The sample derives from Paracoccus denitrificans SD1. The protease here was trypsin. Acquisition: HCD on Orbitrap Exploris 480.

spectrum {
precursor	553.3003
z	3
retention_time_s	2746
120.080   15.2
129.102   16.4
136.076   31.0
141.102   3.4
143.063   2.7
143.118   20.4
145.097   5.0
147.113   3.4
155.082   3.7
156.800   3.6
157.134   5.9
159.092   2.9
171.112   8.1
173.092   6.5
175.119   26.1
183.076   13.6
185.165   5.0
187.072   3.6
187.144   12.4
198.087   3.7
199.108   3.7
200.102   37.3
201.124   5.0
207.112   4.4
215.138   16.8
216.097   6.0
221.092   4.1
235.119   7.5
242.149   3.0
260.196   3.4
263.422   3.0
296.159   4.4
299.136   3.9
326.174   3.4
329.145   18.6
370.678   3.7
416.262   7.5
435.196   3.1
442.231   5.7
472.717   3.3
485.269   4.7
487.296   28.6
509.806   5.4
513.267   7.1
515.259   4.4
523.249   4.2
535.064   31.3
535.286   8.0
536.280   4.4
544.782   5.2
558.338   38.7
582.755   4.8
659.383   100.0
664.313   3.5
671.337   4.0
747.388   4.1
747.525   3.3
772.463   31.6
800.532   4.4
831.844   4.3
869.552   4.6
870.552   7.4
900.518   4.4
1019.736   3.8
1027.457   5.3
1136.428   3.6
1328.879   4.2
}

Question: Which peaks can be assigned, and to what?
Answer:
659.383: y6+
558.338: y5+
200.102: b2+
772.463: y7+
487.296: y4+
175.119: y1+
329.145: b3+
215.138: int. IT
183.076: b2-NH3+
187.144: int. IT-CO
416.262: y3+
513.267: b5+
173.092: int. TA
216.097: int. SQ
442.231: b4+
145.097: int. TA-CO
485.269: y9-H2O++
900.518: y8+
671.337: b7+
198.087: int. SQ-H2O
155.082: int. TA-H2O
242.149: int. QI

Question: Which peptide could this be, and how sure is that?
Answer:
- AQELAGTSQITAAQLR	99%